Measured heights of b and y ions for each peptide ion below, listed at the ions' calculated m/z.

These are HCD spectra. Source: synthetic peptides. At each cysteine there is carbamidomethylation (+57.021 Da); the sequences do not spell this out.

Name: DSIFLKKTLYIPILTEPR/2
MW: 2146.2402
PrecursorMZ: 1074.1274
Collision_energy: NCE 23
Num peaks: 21
272.172 40 y2
316.150 9 b3
463.219 25 b4
576.303 33 b5
615.346 9 y5
704.398 9 b6
786.480 24 y13^2
825.483 100 y7
832.493 66 b7
843.022 16 y14^2
916.556 12 y15^2
933.540 35 b8
938.567 38 y8
1016.614 59 y17^2
1046.625 55 b9
1101.630 81 y9
1209.688 25 b10
1214.714 28 y10
1315.762 47 y11
1322.772 36 b11
1443.857 16 y12

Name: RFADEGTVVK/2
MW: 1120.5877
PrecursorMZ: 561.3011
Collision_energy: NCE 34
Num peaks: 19
147.113 67 y1
246.181 46 y2
310.145 3 b5^2
338.656 2 b6^2
345.250 5 y3
375.214 3 b3
389.180 8 b7^2
446.297 1 y4
490.241 40 b4
503.319 2 y5
619.283 15 b5
632.361 8 y6
676.305 25 b6
747.388 1 y7
777.353 93 b7
818.425 3 y8
876.421 100 b8
965.494 3 y9
975.489 33 b9

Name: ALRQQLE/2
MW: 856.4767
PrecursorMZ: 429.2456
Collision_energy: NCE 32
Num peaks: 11
148.060 34 y1
185.128 8 b2
235.148 5 b4^2
261.145 11 y2
299.177 9 b5^2
341.230 14 b3
469.288 22 b4
597.347 100 b5
673.363 22 y5
710.431 17 b6
786.447 4 y6

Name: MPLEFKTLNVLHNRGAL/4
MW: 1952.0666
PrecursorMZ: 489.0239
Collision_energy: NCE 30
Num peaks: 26
132.102 13 y1
203.139 2 y2
334.185 13 y6^2
342.185 3 b3
390.727 5 y7^2
416.262 2 y4
471.227 2 b4
494.956 7 y13^3
497.283 9 y9^2
513.278 3 b13^3
530.305 16 y5
537.970 5 y14^3
553.825 9 y10^2
575.665 18 y15^3
587.320 2 b10^2
604.349 23 y11^2
608.016 100 y16^3
667.363 39 y6
741.931 21 y13^2
780.448 15 y7
806.452 29 y14^2
862.994 13 y15^2
879.516 4 y8
993.559 4 y9
1106.643 2 y10
1207.691 2 y11